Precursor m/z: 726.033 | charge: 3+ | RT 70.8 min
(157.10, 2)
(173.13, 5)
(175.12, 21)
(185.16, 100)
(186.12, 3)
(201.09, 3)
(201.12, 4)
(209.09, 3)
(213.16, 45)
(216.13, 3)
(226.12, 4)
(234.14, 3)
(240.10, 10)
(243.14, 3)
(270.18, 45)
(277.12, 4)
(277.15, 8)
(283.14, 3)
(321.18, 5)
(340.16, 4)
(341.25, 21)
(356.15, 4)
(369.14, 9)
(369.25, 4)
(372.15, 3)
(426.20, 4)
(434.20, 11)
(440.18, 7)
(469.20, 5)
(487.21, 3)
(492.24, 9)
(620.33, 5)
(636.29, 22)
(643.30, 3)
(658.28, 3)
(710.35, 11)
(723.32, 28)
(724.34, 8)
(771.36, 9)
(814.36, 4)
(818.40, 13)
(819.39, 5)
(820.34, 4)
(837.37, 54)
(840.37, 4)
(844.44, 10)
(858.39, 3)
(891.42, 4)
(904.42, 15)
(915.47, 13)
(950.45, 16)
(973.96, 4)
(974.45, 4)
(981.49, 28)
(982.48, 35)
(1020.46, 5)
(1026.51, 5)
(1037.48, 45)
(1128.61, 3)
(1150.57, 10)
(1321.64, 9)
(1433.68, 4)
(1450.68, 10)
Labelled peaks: 234.14 y(2) +SK, 321.18 y(3) +S, 492.24 y(5) +GN, 636.29 y(7) +GS, 723.32 y(8) +S, 837.37 y(9) +N, 950.45 y(10) +I, 1037.48 y(11) +S, 1150.57 y(12) +I, 1321.64 y(14) +GN, 1450.68 y(15) +E, 818.40 y(17)++ +GK, 904.42 y(19)++ +GN[Deamidated], 982.48 y(21)++ +GV, 213.16 b(2) +LV, 270.18 b(3) +G, 369.25 b(4) +V, 1026.51 b(11), 216.13 y(2)-H2O, 820.34 y(9)-NH3, 1020.46 y(11)-NH3, 973.96 y(21)-NH3++, 185.16 a(2), 341.25 a(4), 157.10 VG internal, 173.13 IS-CO internal, 186.12 GK internal, 201.12 IS internal
Proposed peptides:
#1 LVGVGN[Deamidated]GKEGNISINSGSGNSSK, near certain
Elemental formula: C88H150N28O36
Monoisotopic mass: 2175.0768 Da
Cleavages seen: 15 of 22
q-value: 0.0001
Protein match: Ras-related protein SEC4 (SEC4, P07560)
Position in protein: 189-211
Protein's organism: Saccharomyces cerevisiae
Measured neutral mass: 2175.077 Da

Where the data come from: Origin (species): Saccharomyces cerevisiae. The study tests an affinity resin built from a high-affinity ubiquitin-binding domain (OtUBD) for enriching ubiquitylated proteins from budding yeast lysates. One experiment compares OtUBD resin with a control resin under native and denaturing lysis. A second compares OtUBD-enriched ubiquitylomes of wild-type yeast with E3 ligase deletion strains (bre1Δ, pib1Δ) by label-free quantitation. Sample conditions: material: whole cell lysate, affinity pulldown eluate; medium: YPD; time: mid-exponential phase. Proteins were proteolysed with trypsin. Tandem mass spectra were obtained on Q Exactive.